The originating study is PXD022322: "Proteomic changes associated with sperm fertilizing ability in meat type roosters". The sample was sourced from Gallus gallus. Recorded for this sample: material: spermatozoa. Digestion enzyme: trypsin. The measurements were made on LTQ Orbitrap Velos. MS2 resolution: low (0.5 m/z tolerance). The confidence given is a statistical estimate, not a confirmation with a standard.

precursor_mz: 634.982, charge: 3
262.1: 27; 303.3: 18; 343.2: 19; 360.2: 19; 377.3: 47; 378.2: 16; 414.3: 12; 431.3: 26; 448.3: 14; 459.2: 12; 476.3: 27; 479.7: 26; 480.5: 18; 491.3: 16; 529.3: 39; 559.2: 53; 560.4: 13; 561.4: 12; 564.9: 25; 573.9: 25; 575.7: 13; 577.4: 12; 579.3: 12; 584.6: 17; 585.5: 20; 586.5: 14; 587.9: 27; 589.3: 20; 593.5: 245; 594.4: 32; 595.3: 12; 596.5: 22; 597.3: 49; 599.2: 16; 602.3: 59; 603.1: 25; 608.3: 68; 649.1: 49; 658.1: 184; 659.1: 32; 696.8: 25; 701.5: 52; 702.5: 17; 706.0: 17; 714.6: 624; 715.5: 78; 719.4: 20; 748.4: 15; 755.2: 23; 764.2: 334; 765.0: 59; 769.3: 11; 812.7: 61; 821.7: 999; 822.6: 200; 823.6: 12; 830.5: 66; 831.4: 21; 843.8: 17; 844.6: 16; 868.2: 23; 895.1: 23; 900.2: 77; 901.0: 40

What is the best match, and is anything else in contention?
NM(ox)DVLEGAVKEAAQQGAR
Est. probability: 0.99

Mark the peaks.
- b2, 262.1
- y4, 431.3
- b4, 476.3
- y9^2, 479.7
- y10^2, 529.3
- y11^2, 564.9
- y12^2, 593.5
- y13^2, 658.1
- y7, 701.5
- y7 isotope, 702.5
- y14^2, 714.6
- y15^2, 764.2
- y16^2, 821.7
- y8, 830.5
- y8 isotope, 831.4
- y17^2, 895.1

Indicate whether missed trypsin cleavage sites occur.
Cleavage did not occur after K10; the total is 1.